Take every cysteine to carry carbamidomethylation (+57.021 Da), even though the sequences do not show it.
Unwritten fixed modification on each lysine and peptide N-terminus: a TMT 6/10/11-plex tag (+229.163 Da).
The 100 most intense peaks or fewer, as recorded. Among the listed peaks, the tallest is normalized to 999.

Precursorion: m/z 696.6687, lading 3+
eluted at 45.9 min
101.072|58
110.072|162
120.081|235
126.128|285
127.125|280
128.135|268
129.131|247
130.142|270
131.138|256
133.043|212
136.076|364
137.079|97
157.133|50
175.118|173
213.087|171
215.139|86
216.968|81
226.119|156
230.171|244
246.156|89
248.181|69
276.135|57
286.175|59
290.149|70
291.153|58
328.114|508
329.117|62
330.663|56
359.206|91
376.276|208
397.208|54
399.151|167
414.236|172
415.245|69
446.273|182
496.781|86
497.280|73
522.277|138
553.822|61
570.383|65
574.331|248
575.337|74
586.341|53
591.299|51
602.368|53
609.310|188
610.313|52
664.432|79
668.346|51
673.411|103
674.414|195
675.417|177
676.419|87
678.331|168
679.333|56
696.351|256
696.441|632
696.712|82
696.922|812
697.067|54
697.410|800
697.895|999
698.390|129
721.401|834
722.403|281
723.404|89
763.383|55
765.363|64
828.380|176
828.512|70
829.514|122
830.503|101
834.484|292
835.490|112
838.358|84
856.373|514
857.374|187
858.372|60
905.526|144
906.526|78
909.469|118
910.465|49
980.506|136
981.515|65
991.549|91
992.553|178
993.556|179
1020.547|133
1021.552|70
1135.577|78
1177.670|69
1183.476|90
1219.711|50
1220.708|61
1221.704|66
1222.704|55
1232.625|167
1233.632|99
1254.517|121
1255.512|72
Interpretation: EYSSCPDDAIFQSLAR (prob. 99%)
Monoisotopic mass: 2086.9833 Da; Mass error: +0.5 ppm; Share of listed intensity explained: 53%; Cleavages seen: 12 of 15; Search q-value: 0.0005; Species: Rattus norvegicus; Termini: one end was not made by the enzyme; Order not fixed by the main ion series: E1-Y2, S4-C5, S13-L14
Assignments:
721.40 → y6
856.37 → b5
328.11 → internal-PDD
136.08 → immonium Y
834.48 → y7
126.13 → reporter ion
722.40 → y6 isotope
127.13 → reporter ion
130.14 → reporter ion
128.14 → reporter ion
131.14 → reporter ion
574.33 → y5
129.13 → reporter ion
230.17 → tag ion
120.08 → immonium F
133.04 → immonium C(cam)
609.31 → b3
857.37 → b5 isotope
446.27 → y4
828.38 → a5
175.12 → y1
213.09 → internal-PD
678.33 → b4-H2O
1232.63 → y11
399.15 → internal-PDDA
905.53 → y8
522.28 → b2
1020.55 → y9
1254.52 → b9
835.49 → y7 isotope
1233.63 → y11 isotope
137.08 → immonium Y isotope
1183.48 → b8
246.16 → y2
723.40 → y6 2nd isotope
838.36 → b5-H2O
906.53 → y8 isotope
1135.58 → y10
575.34 → y5 isotope
1255.51 → b9 isotope
1021.55 → y9 isotope
329.12 → internal-PDD isotope
858.37 → b5 2nd isotope
101.07 → immonium Q
276.14 → internal-FQ
679.33 → b4-H2O isotope
610.31 → b3 isotope
591.30 → b3-H2O

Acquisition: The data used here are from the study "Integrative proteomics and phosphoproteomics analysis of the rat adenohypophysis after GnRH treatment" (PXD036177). The sample derives from Rattus norvegicus. Sample conditions: material: adenohypophysis; multiplexed conditions: negative control and GnRH (gonadorelin) treated. Proteins were proteolysed with trypsin. For these measurements the instrument was Q Exactive HF and fragmentation was done by HCD.